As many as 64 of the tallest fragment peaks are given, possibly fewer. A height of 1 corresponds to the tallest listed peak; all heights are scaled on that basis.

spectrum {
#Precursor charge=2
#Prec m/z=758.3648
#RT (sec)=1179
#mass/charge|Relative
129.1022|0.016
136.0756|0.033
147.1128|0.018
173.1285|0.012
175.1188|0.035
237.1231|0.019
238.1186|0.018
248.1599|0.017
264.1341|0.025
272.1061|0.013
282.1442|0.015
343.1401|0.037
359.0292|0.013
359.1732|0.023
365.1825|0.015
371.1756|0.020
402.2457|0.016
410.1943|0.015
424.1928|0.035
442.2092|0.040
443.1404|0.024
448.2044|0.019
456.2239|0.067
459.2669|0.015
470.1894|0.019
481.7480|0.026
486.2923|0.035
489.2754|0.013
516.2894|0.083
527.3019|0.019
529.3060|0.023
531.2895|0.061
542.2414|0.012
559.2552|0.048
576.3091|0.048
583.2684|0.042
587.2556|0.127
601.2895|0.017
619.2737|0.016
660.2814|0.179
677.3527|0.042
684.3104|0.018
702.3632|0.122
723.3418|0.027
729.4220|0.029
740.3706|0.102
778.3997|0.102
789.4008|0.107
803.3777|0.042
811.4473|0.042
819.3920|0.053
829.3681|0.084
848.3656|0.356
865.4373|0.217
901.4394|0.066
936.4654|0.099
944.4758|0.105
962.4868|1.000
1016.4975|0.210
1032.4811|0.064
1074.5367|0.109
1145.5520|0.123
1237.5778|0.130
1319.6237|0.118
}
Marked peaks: {"y1+": 147.11, "y4+": 448.20, "y6+": 660.28, "y8+": 848.37, "y10+": 1074.54, "y11+": 1145.55, "y12+": 1319.62, "b3+": 371.18, "b4+": 442.21, "y1-H2O+": 129.10, "C[Propionamide]AI internal": 359.17, "PDDD internal": 443.14}
Peptide candidates:
* VPC[Propionamide]AIISTPDDDAK (strong, 90%)
Chemical formula: C64H106N16O24S
Error: -9.0 ppm
Bonds covered: 7 of 13
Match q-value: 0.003
Precursor neutral mass: 1514.715 Da

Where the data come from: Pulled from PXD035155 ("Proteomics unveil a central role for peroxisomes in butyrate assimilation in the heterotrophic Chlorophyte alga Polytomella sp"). The analysed material came from Polytomella sp. SAG 198.80. The study asks which metabolic pathways let the non-photosynthetic green alga Polytomella sp. assimilate butyrate, a volatile fatty acid found in dark fermentation effluents. Cells were grown on acetate or butyrate at 1 gC/L, sampled in exponential phase and compared by label-free quantitative proteomics, with three biological replicates per carbon source. Sample details: strain: SAG 198.80; material: cells; medium: HAP medium with acetate (1 gC/L); time: exponential growth phase. Enzyme: trypsin. Acquisition instrument: Q Exactive HF.